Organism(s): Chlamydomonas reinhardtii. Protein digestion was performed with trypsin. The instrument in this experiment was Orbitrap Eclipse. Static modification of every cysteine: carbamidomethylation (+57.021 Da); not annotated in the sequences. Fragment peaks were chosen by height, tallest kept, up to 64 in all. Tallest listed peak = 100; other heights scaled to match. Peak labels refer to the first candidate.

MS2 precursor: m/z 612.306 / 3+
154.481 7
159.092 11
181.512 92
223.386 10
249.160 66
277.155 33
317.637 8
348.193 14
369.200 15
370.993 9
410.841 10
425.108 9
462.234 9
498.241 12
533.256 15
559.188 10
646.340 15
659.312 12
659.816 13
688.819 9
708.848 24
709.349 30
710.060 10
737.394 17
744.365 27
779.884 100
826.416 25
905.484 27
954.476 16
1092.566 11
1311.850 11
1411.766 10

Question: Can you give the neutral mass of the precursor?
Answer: The neutral mass is 1833.896 Da, from (m/z − 1.00728) × 3.

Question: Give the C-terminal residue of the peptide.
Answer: Arginine, R.

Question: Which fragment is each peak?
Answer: 369.200 y3+ | 498.241 y4+ | 826.416 y7+ | 954.476 y8+ | 659.312 y11++ | 708.848 y12++ | 744.365 y13++ | 779.884 y14++ | 277.155 b2+ | 348.193 b3+ | 249.160 a2+ | 659.816 y11++ iso1 | 709.349 y12++ iso1

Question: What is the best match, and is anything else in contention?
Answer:
#1 YLAAVEAYQSQLEGHR	99%

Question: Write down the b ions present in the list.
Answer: b2 and b3.

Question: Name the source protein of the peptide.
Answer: Dynein regulatory complex protein 1 (DRC1, P0DL09), residues 238 to 253.